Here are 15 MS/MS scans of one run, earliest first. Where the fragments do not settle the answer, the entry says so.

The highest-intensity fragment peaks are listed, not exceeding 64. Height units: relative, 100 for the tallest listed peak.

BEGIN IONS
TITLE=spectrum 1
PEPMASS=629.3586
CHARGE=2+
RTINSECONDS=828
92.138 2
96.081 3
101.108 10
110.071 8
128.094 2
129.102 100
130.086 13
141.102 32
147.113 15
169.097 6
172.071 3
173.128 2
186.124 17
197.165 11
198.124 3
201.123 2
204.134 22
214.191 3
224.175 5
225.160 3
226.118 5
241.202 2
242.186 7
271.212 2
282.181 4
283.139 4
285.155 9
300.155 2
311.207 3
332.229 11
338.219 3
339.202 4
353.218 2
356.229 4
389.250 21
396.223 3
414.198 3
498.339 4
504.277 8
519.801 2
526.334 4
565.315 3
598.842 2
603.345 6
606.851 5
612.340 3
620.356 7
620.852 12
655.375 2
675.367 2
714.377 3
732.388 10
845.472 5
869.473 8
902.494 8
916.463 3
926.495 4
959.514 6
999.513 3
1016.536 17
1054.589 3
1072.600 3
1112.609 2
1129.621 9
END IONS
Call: KLNGIEVDGKK[+57.0215] (confidence 0.25); KLNGIEVDGK[+57.0215]K (confidence 0.15)
Localization is not certain.
Assignments (first sequence):
204.134 → y1
332.229 → y2
389.250 → y3
504.277 → y4
603.345 → y5
732.388 → y6
845.472 → y7
902.494 → y8
1016.536 → y9
1129.621 → y10
565.315 → y10(2+)
242.186 → b2
356.229 → b3
526.334 → b5
655.375 → b6
869.473 → b8
926.495 → b9
1054.589 → b10
186.124 → y1-18
714.377 → y6-18
999.513 → y9-17
224.175 → b2-18
225.160 → b2-17
338.219 → b3-18
339.202 → b3-17
396.223 → b4-17
101.108 → a1
214.191 → a2
498.339 → a5
620.356 → prec-18(2+)
620.852 → prec-17(2+)
172.071 → internal NG
285.155 → internal LNG
300.155 → internal GIE
414.198 → internal NGIE

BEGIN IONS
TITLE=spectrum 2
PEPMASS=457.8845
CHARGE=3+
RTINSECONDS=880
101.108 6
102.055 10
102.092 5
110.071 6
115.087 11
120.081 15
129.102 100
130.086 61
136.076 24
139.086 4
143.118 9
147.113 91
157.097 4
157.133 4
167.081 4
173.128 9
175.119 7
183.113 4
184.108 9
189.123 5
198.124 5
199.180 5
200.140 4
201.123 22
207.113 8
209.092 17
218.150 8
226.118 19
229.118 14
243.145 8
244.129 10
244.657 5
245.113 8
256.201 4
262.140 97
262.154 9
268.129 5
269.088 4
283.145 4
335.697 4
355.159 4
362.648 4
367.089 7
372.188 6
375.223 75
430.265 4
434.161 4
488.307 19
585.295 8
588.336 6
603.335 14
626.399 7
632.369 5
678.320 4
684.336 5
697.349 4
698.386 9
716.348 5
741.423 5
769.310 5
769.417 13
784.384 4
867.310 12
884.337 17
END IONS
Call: no peptide assigned

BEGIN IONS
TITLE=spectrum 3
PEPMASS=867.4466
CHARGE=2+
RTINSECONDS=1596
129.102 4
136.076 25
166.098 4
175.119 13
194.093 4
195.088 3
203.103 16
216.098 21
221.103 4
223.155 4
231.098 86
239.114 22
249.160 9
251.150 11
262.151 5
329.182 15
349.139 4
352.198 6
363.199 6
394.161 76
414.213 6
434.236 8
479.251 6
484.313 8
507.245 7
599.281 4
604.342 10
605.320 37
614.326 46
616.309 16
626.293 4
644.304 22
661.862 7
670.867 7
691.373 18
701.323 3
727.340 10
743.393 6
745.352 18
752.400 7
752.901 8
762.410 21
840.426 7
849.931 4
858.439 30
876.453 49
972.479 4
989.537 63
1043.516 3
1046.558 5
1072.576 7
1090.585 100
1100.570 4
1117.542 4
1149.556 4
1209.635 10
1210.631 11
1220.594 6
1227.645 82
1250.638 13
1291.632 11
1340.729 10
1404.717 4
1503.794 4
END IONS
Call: SQLIAAEC[+57.0215]SVEEIRK as its M+1 isotope (confidence 0.30)
Assignments:
1149.556 → y9
1220.594 → y10
1291.632 → y11
1404.717 → y12
216.098 → b2
329.182 → b3
129.102 → y1-18
858.439 → prec-17(2+)

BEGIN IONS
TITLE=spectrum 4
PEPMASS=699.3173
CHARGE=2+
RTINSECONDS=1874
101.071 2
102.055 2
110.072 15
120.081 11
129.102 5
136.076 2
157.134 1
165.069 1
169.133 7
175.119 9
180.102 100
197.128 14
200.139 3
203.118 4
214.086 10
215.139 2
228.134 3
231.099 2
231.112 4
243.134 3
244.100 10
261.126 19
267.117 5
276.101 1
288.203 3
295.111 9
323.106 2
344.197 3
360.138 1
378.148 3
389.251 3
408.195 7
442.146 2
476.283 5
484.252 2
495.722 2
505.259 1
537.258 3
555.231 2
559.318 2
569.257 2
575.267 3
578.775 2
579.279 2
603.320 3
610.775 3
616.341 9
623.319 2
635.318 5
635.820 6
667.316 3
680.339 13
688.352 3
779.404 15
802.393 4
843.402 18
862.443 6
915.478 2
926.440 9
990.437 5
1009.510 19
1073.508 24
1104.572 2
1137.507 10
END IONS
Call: LM[+15.9949]FM[+31.9898]YGMSTLR (confidence 0.65); LM[+15.9949]FMYGM[+31.9898]STLR (confidence 0.25)
Localization is not certain.
Assignments (first sequence):
175.119 → y1
288.203 → y2
389.251 → y3
476.283 → y4
990.437 → y8
495.722 → y8(2+)
1137.507 → y9
569.257 → y9(2+)
261.126 → b2
408.195 → b3
197.128 → b2-64
344.197 → b3-64
667.316 → prec-64(2+)
120.081 → imm(F)
136.076 → imm(Y)

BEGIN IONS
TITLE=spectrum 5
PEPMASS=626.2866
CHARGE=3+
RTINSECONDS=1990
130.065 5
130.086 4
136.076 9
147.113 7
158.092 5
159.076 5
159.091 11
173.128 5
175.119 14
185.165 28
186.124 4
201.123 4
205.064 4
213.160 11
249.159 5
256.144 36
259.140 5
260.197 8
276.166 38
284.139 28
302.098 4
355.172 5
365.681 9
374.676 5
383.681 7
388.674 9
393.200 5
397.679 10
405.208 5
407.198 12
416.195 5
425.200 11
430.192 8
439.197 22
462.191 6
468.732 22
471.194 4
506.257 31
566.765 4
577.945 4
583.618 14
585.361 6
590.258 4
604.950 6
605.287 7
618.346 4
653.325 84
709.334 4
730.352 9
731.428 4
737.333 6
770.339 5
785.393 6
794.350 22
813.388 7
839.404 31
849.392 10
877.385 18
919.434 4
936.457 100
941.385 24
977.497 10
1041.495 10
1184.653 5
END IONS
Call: GTDK[+57.0215]MFGM[+15.9949]PWFTETR (confidence 0.60); GTD[+57.0215]KMFGM[+15.9949]PWFTETR (confidence 0.10); GTDKM[+57.0215]FGM[+15.9949]PWFTETR (confidence 0.05)
Localization is not certain.
Assignments (first sequence):
175.119 → y1
276.166 → y2
405.208 → y3
506.257 → y4
653.325 → y5
839.404 → y6
936.457 → y7
468.732 → y7(2+)
159.076 → b2
590.258 → b5
737.333 → b6
794.350 → b7
397.679 → b7(2+)
941.385 → b8
471.194 → b8(2+)
158.092 → y1-17
259.140 → y2-17
919.434 → y7-17
388.674 → b7-18(2+)
877.385 → b8-64
462.191 → b8-18(2+)
709.334 → a6
604.950 → prec-64(3+)
205.064 → internal GM[+15.9949]
256.144 → internal PW-28
284.139 → internal PW
159.091 → imm(W)
605.287 → prec-64(3+) M+1

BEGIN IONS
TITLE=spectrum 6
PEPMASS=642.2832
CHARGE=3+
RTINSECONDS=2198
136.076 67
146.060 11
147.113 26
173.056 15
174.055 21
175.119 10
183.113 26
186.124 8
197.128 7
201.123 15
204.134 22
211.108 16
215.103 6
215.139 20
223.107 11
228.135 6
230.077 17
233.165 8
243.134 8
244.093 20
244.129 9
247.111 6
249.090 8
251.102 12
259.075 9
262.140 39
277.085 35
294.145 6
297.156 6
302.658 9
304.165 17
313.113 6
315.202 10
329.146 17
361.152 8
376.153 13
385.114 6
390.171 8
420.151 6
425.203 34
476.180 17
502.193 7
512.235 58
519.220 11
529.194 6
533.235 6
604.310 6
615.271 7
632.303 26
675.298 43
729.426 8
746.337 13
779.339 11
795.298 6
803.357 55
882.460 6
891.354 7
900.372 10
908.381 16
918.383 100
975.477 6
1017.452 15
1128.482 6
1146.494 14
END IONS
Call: IW[+3.9949]DNVM[+15.9949]EVDGAYSYDK (confidence 0.90)
Molecular formula: C84H121N19O31S; Share of listed intensity explained: 75%; Bond coverage: 13 of 15; Residues the ladder does not order: I1-W2, D3-N4
Assignments:
147.113 → y1
262.140 → y2
425.203 → y3
512.235 → y4
675.298 → y5
746.337 → y6
803.357 → y7
918.383 → y8
1017.452 → y9
1146.494 → y10
304.165 → b2
533.235 → b4
632.303 → b5
779.339 → b6
908.381 → b7
244.129 → y2-18
329.146 → y5-18(2+)
900.372 → y8-18
1128.482 → y10-18
615.271 → b5-17
891.354 → b7-17
604.310 → a5
173.056 → internal DG
215.103 → internal VD
223.107 → internal YS-28
230.077 → internal DN
244.093 → internal DGA
247.111 → internal VM[+15.9949]
249.090 → internal M[+15.9949]E-28
251.102 → internal YS
259.075 → internal M[+15.9949]E-18
277.085 → internal M[+15.9949]E
361.152 → internal NVM[+15.9949]
376.153 → internal VM[+15.9949]E
420.151 → internal W[+3.9949]DN
476.180 → internal DNVM[+15.9949]
519.220 → internal W[+3.9949]DNV
529.194 → internal YSYD
136.076 → imm(Y)

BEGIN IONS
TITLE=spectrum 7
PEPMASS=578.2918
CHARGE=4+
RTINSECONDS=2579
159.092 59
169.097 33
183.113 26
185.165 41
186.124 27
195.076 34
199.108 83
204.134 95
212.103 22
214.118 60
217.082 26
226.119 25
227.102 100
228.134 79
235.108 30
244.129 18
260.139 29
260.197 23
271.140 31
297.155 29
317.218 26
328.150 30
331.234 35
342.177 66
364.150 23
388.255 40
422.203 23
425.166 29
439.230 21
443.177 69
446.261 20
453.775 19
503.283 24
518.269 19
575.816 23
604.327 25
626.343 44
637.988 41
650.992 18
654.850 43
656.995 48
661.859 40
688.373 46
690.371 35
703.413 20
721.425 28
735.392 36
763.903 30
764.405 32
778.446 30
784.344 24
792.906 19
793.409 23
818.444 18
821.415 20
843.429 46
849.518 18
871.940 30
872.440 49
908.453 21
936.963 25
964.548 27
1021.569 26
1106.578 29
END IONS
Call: AGVNPETDFATWDK[+57.0215]FKDALK (confidence 0.25); AGVNPETDFATWDKFKDALK[+57.0215] (confidence 0.15); AGVNPETDFATWD[+57.0215]KFKDALK (confidence 0.10); AGVNPE[+57.0215]TDFATWDKFKDALK (confidence 0.10)
Localization is not certain.
Assignments (first sequence):
260.197 → y2
331.234 → y3
446.261 → y4
721.425 → y6
453.775 → y7(2+)
1021.569 → y8
604.327 → y9(2+)
654.850 → y10(2+)
690.371 → y11(2+)
763.903 → y12(2+)
821.415 → y13(2+)
871.940 → y14(2+)
656.995 → y16(3+)
228.134 → b3
342.177 → b4
439.230 → b5
784.344 → b8
703.413 → y6-18
422.203 → b5-17
271.140 → internal GVN
328.150 → internal PET
364.150 → internal TDF
443.177 → internal PETD
159.092 → imm(W)
764.405 → y12(2+) M+1
872.440 → y14(2+) M+1

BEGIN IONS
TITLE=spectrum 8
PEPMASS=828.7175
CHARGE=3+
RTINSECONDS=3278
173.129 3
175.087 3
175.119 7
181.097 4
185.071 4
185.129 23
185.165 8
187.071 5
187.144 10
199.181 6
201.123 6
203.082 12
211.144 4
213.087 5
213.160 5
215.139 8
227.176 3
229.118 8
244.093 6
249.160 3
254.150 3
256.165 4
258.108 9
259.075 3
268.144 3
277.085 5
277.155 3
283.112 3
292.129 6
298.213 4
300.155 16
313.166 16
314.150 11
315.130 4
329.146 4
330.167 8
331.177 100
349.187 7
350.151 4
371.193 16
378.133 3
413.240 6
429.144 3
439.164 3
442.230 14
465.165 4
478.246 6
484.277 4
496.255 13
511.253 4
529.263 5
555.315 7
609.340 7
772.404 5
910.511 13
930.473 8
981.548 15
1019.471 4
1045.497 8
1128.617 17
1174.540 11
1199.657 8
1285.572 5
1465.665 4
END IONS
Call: LAIDAASTEM[+15.9949]YQEDGTYLFW[+15.9949]K (confidence 0.75)
Assignments:
349.187 → y2
496.255 → y3
609.340 → y4
772.404 → y5
930.473 → y7
1045.497 → y8
1174.540 → y9
1465.665 → y11
185.129 → b2
298.213 → b3
413.240 → b4
484.277 → b5
555.315 → b6
1019.471 → b10
331.177 → y2-18
478.246 → y3-18
1285.572 → y10-17
258.108 → internal DAA
300.155 → internal AID
371.193 → internal AIDA
378.133 → internal TEM[+15.9949]
439.164 → internal M[+15.9949]YQ
465.165 → internal STEM[+15.9949]

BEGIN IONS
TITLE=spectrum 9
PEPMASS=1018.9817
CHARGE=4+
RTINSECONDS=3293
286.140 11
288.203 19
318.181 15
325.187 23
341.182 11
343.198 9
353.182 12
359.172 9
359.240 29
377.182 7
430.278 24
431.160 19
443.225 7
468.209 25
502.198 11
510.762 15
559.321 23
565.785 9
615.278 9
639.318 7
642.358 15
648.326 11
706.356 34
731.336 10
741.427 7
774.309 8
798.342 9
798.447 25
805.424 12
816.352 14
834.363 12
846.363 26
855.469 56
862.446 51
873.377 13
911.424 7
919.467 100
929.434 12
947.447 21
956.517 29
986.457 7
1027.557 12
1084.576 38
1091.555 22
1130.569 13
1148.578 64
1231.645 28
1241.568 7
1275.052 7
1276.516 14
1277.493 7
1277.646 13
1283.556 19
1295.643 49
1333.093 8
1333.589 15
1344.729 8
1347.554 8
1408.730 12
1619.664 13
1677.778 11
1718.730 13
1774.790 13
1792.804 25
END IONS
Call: EAGIDFVNLPDEEFDDPMGEASGAGVIFGATGGVM[+15.9949]EAALR as its M+2 isotope (confidence 0.80); EAGIDFVN[+0.9840]LPDEEFDDPMGEASGAGVIFGATGGVM[+15.9949]EAALR as its M+1 isotope (confidence 0.05)
The extra dalton could be deamidation or an isotope peak.
Assignments (first sequence):
288.203 → y2
359.240 → y3
430.278 → y4
559.321 → y5
706.356 → y6
805.424 → y7
862.446 → y8
919.467 → y9
510.762 → y10(2+)
1091.555 → y11
1148.578 → y12
1295.643 → y13
648.326 → y13(2+)
1408.730 → y14
642.358 → y6-64
741.427 → y7-64
798.447 → y8-64
855.469 → y9-64
956.517 → y10-64
1027.557 → y11-64
1084.576 → y12-64
1130.569 → y12-18
565.785 → y12-18(2+)
1231.645 → y13-64
639.318 → y13-18(2+)
1344.729 → y14-64
353.182 → b4-18
468.209 → b5-18
615.278 → b6-18
286.140 → internal GID
318.181 → internal IFG
325.187 → internal NLP
377.182 → internal FGAT

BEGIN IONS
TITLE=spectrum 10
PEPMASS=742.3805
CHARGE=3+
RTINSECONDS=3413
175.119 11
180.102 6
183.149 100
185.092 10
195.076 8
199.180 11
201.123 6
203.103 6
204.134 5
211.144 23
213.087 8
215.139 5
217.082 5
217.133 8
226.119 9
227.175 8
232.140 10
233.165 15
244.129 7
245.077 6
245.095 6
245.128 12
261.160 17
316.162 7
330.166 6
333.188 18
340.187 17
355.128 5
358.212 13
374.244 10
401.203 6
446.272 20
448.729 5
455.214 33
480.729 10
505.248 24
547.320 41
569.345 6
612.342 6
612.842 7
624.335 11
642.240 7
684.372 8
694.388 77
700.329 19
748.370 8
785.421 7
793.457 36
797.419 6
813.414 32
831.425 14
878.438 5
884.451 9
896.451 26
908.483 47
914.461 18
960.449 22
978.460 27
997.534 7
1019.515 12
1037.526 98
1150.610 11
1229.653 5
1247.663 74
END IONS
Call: unknown

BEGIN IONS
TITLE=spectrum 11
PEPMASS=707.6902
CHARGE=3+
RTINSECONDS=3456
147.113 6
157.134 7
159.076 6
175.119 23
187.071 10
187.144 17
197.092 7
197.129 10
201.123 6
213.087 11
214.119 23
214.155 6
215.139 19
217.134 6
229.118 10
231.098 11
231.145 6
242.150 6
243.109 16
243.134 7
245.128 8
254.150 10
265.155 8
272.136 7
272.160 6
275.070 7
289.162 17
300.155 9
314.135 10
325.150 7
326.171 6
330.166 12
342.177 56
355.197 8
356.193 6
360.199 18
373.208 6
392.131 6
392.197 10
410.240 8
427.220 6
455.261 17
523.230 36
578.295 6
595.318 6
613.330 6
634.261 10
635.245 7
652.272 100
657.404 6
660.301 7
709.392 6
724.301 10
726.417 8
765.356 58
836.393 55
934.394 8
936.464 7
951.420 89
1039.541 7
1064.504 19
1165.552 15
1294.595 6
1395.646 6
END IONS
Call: VNQIGTLTETLDAIEM[+31.9898]ANR (confidence 0.90)
Molecular formula: C87H149N25O34S; Share of listed intensity explained: 85%; Bond coverage: 16 of 18; Residues the ladder does not order: V1-N2, G5-T6
Assignments:
175.119 → y1
289.162 → y2
360.199 → y3
523.230 → y4
652.272 → y5
765.356 → y6
836.393 → y7
951.420 → y8
1064.504 → y9
1165.552 → y10
1294.595 → y11
1395.646 → y12
214.119 → b2
342.177 → b3
455.261 → b4
613.330 → b6
726.417 → b7
272.136 → y2-17
634.261 → y5-18
635.245 → y5-17
934.394 → y8-17
197.092 → b2-17
325.150 → b3-17
595.318 → b6-18
709.392 → b7-17
1039.541 → b10-18
159.076 → internal GT
187.071 → internal DA
187.144 → internal TL-28
197.129 → internal TL-18
201.123 → internal LD-28
213.087 → internal TE-18
214.155 → internal QI-28
215.139 → internal TL
229.118 → internal LD
231.098 → internal TE
242.150 → internal QI
243.109 → internal NQ
243.134 → internal IE
254.150 → internal IGT-18
272.160 → internal IGT
300.155 → internal LDA
330.166 → internal TLD
356.193 → internal NQI
373.208 → internal GTLT

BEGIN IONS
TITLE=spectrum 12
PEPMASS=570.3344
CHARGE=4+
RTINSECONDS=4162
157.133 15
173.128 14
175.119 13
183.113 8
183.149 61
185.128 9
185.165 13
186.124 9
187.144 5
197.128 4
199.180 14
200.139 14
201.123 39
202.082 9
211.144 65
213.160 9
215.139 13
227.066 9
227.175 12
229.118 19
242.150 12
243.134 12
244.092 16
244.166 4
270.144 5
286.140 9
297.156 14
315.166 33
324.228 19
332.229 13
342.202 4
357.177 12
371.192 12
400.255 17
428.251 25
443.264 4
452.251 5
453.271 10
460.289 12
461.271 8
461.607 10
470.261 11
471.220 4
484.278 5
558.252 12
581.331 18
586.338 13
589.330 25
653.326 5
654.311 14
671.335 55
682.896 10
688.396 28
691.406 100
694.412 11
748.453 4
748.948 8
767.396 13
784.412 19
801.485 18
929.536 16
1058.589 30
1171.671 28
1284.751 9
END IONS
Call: ISNIQDILPLLEQIVQQ[+0.9840]GKK (confidence 0.50); ISNIQDILPLLEQIVQ[+0.9840]QGKK (confidence 0.50)
Localization is not certain.
Assignments (first sequence):
332.229 → y3
461.271 → y4
589.330 → y5
688.396 → y6
801.485 → y7
929.536 → y8
1058.589 → y9
1171.671 → y10
586.338 → y10(2+)
1284.751 → y11
691.406 → y12(2+)
201.123 → b2
315.166 → b3
428.251 → b4
671.335 → b6
784.412 → b7
443.264 → y4-18
682.896 → y12-17(2+)
183.113 → b2-18
297.156 → b3-18
653.326 → b6-18
654.311 → b6-17
767.396 → b7-17
173.128 → a2
400.255 → a4
183.149 → internal LP-28
185.165 → internal IV-28
186.124 → internal GK
199.180 → internal IL-28
202.082 → internal SN
211.144 → internal LP
213.160 → internal IV
215.139 → internal LE-28
227.175 → internal IL
229.118 → internal DI
242.150 → internal IQ
243.134 → internal LE
244.092 → internal QD
324.228 → internal ILP
342.202 → internal DIL
357.177 → internal IQD
371.192 → internal LEQ
453.271 → internal PLLE
470.261 → internal IQDI
471.220 → internal NIQD
484.278 → internal LLEQ
581.331 → internal PLLEQ
694.412 → internal PLLEQI

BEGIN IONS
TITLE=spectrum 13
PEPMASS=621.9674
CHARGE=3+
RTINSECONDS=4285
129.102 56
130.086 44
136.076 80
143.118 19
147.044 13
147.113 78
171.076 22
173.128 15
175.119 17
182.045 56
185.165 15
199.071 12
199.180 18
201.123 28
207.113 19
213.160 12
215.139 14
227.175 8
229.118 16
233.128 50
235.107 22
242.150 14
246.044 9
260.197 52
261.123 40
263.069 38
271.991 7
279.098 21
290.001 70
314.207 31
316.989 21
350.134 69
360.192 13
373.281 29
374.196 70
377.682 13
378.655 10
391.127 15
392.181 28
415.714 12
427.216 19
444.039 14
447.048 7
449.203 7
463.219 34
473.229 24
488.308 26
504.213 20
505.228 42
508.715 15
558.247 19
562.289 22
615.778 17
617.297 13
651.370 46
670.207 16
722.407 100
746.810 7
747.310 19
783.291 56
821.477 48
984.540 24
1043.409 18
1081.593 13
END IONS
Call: unidentified

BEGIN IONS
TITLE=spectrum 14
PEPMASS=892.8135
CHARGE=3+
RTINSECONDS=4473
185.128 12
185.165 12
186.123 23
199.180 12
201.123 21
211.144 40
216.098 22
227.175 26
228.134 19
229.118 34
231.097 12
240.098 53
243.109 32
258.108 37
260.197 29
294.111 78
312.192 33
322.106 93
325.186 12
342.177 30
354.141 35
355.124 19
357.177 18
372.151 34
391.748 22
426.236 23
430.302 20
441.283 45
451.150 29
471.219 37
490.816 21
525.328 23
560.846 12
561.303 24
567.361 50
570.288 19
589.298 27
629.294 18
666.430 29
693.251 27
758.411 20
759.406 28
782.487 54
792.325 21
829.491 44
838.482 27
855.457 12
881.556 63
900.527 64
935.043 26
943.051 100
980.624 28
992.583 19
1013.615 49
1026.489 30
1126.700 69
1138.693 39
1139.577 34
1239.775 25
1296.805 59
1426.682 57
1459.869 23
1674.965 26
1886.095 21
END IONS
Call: C[+47.9847]AVEQNVPITNYGILIAYVHGILK (confidence 0.85)
Molecular formula: C121H194N30O36S; Share of listed intensity explained: 66%; Bond coverage: 16 of 23; Residues the ladder does not order: C1-V3, Q5-N6, P8-I9, T10-N11, G21-I22, L23-K24
Assignments:
260.197 → y2
430.302 → y4
567.361 → y5
666.430 → y6
829.491 → y7
900.527 → y8
1013.615 → y9
1126.700 → y10
1239.775 → y11
1296.805 → y12
1459.869 → y13
1674.965 → y15
943.051 → y17(2+)
992.583 → y18(2+)
322.106 → b3
451.150 → b4
693.251 → b6
792.325 → b7
294.111 → a3
185.128 → internal IA
199.180 → internal IL-28
201.123 → internal VE-28
211.144 → internal PI
216.098 → internal TN
227.175 → internal IL
229.118 → internal VE
240.098 → internal EQ-18
243.109 → internal QN
258.108 → internal EQ
312.192 → internal PIT
342.177 → internal QNV
354.141 → internal EQN-18
357.177 → internal VEQ
372.151 → internal EQN
426.236 → internal PITN
471.219 → internal VEQN
589.298 → internal PITNY

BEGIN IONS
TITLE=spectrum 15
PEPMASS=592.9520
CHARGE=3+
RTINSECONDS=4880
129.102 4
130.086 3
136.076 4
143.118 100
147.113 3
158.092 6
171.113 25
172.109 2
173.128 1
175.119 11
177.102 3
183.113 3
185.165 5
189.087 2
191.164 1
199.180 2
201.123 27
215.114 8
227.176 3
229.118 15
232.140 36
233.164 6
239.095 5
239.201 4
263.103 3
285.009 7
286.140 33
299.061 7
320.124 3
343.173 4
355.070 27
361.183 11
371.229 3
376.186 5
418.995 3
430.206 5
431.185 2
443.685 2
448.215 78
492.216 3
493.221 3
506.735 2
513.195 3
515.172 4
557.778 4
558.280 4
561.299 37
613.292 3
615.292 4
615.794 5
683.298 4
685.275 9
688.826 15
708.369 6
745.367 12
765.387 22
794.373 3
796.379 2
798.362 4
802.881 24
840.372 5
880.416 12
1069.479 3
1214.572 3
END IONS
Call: GIDIFDLVDGFISEGR plus an aluminium ion in place of three protons (+23.958 Da), site not determined (confidence 0.90)
Assignments:
175.119 → y1
232.140 → y2
361.183 → y3
448.215 → y4
561.299 → y5
708.369 → y6
765.387 → y7
880.416 → y8
171.113 → b2
286.140 → b3
685.275 → b6
798.362 → b7
1069.479 → b10
158.092 → y1-17
215.114 → y2-17
343.173 → y3-18
430.206 → y4-18
431.185 → y4-17
143.118 → a2
173.128 → internal IS-28
183.113 → internal IS-18
201.123 → internal IS
229.118 → internal ID
320.124 → internal DGF
376.186 → internal DIF
515.172 → internal DIFD[+23.9581]

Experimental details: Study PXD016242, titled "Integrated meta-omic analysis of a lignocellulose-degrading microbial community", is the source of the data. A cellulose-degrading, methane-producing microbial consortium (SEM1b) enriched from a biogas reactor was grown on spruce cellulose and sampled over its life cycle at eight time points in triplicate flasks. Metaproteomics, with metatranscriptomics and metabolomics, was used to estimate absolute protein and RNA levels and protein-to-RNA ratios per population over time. The sample: organism: SEM1b microbial consortium (Ruminiclostridium thermocellum, Coprothermobacter proteolyticus, Methanothermobacter thermautotrophicus and others); material: cells from culture; medium: spruce cellulose medium; time: 23 h. Proteins were digested with trypsin. Acquisition details: instrument Q Exactive, fragmentation HCD.